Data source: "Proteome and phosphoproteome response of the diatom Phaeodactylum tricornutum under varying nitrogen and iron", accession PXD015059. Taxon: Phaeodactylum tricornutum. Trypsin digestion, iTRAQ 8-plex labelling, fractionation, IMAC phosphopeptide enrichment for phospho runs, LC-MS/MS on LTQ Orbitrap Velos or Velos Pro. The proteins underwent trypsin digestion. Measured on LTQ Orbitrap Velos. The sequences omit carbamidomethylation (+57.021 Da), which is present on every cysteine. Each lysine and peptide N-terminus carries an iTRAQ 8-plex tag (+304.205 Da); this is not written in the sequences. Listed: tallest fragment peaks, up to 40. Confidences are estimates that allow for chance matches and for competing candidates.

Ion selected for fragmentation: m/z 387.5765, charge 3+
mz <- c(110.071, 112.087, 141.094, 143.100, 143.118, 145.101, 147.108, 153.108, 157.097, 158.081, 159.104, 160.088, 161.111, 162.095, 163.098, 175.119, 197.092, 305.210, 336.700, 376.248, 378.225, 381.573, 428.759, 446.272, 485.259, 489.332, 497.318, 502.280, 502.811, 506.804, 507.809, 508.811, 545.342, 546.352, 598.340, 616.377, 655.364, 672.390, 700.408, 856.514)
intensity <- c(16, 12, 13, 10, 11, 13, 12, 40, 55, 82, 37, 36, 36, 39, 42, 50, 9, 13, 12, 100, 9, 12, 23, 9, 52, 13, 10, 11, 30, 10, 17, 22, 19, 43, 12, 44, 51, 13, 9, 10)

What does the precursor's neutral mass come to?
It is 1159.708 Da, since (m/z − 1.00728) × 3 gives that value.

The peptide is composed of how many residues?
8 residues in total.

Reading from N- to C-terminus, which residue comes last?
Arginine, symbol R.

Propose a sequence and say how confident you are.
AIGIGNRR
Posterior probability: 99%

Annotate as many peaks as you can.
376.25 b1, 485.26 y4-NH3, 655.36 y6-NH3, 175.12 y1, 546.35 b3, 489.33 b2, 672.39 y6, 305.21 whole tag, 112.09 Imm-R-NH3, 381.57 prec-H2O+++, 598.34 y5-NH3, 336.70 y6++, 502.28 y4